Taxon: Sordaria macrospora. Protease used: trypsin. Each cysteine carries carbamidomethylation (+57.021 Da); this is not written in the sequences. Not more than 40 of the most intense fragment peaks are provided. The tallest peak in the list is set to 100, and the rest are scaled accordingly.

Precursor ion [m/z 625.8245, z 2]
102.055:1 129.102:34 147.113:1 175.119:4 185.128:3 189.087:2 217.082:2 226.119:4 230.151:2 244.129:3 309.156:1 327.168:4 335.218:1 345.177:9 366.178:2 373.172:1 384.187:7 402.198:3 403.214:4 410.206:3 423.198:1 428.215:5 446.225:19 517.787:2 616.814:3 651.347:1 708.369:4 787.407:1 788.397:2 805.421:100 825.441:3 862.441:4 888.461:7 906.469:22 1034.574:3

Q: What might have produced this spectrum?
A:
#1 TDKTPGSFIER | 99%

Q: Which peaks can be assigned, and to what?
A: 175.119 [y1], 651.347 [y5], 708.369 [y6], 805.421 [y7], 403.214 [y7²⁺], 906.469 [y8], 517.787 [y9²⁺], 217.082 [b2], 345.177 [b3], 446.225 [b4], 787.407 [y7-H2O], 788.397 [y7-NH3], 888.461 [y8-H2O], 327.168 [b3-H2O], 428.215 [b4-H2O], 189.087 [a2], 616.814 [p-H2O²⁺], 230.151 [int KT], 244.129 [int DK], 102.055 [Imm-E]

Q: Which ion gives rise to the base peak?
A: That's y7 at m/z 805.421, in other words the last 7 residues (PGSFIER), charge 1+.

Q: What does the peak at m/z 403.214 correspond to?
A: m/z 403.214 = y7²⁺; the last 7 residues (PGSFIER), charge 2+.